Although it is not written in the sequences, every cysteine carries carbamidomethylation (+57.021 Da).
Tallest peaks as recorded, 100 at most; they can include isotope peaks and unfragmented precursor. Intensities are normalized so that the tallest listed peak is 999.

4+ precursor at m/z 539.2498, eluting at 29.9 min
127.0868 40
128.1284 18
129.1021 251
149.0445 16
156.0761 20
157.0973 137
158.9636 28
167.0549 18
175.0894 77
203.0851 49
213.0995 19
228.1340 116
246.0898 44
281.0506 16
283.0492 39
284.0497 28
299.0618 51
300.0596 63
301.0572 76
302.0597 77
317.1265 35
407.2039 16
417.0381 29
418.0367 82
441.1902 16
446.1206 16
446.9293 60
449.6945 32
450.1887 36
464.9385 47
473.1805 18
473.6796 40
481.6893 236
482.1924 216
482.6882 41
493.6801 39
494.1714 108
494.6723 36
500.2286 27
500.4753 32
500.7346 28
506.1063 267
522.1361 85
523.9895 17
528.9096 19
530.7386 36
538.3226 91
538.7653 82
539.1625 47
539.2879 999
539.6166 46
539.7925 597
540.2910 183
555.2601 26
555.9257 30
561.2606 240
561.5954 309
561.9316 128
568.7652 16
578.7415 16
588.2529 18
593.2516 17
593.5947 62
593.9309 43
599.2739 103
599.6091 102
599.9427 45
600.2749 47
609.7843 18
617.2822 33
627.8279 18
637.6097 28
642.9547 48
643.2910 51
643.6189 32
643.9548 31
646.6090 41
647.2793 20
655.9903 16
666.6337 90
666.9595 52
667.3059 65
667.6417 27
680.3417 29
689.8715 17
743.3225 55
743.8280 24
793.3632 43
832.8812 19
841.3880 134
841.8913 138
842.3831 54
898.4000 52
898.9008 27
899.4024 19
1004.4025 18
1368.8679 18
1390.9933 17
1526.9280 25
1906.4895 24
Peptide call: GVAMNPVDHPHGGGNHQHVGH - confident
Modified residues: none; Monoisotopic mass: 2152.9722 Da; Error: -1.0 ppm; Matched intensity: 32%; Cleavages seen: 10 of 20; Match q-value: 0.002; Taxon: Schizosaccharomyces pombe
Peak identities:
| m/z | ion |
|---|---|
| 156.0761 | y1 +H |
| 213.0995 | y2 +G |
| 500.2286 | y10²⁺ |
| 617.2822 | y12²⁺ +PH |
| 743.3225 | y14²⁺ +DH |
| 528.9096 | y15³⁺ +V |
| 841.3880 | y16²⁺ +P |
| 561.2606 | y16³⁺ |
| 898.4000 | y17²⁺ +N |
| 599.2739 | y17³⁺ |
| 642.9547 | y18³⁺ +M |
| 666.6337 | y19³⁺ +A |
| 157.0973 | b2 +GV |
| 228.1340 | b3 +A |
| 832.8812 | y16-NH3²⁺ |
| 500.7346 | b10-H2O²⁺ |
| 129.1021 | a2 |
| 317.1265 | internal-AMN |
| 561.5954 | y16³⁺ isotope |
| 561.9316 | y16³⁺ 2nd isotope |
| 599.6091 | y17³⁺ isotope |
| 599.9427 | y17³⁺ 2nd isotope |
| 600.2749 | y17³⁺ 3rd isotope |
| 643.2910 | y18³⁺ isotope |
| 743.8280 | y14²⁺ isotope |
| 841.8913 | y16²⁺ isotope |
| 898.9008 | y17²⁺ isotope |
| 899.4024 | y17²⁺ 2nd isotope |

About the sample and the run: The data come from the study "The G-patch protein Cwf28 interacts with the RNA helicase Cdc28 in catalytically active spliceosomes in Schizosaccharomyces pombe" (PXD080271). Species: Schizosaccharomyces pombe. Recorded for this sample: strain: h- cwf28-TAP::KanMX4; genotype: Cwf28 C-terminally TAP-tagged; material: tandem affinity purification eluate from cells; treatment: bait: Cwf28-TAP; medium: YE + 5S, 32 °C; extract: tandem affinity purification, tryptic digest. Enzyme: trypsin. For these measurements the instrument was LTQ Orbitrap Elite and fragmentation was done by HCD.